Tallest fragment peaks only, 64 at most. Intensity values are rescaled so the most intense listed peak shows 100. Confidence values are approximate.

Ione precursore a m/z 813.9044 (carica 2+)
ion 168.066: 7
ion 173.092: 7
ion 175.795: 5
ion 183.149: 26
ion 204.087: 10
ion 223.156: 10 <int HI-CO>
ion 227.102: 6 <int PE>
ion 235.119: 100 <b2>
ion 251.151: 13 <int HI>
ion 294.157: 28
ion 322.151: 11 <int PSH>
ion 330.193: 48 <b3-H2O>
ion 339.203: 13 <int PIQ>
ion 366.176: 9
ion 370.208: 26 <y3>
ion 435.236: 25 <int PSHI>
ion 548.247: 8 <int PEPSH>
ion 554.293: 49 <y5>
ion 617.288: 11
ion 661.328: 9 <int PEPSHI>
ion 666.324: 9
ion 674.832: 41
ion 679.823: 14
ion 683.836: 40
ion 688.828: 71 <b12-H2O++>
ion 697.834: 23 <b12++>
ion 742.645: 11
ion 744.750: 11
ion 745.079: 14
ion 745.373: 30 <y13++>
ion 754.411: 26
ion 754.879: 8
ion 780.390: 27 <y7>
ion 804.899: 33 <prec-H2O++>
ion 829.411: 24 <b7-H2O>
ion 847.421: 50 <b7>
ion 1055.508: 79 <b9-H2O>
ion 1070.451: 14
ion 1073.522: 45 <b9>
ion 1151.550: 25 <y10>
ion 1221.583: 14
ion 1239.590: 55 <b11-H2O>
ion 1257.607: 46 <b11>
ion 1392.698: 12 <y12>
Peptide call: HPIQWNAPEPSHIT [99%]
PTMs: none | Calculated mass: 1625.7950 Da | Backbone bonds with an ion: 7 of 13 | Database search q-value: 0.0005 | From protein: Fibronectin (Fn1, P11276) | Protein's organism: Mus musculus | Precursor neutral mass: 1625.794 Da | Stretches of unproven order: I3-Q4, W5-A7, P8-E9, P10-S11, I13-T14

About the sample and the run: Protease treatment was omitted before the peptides were measured. Spectrometer: Q Exactive.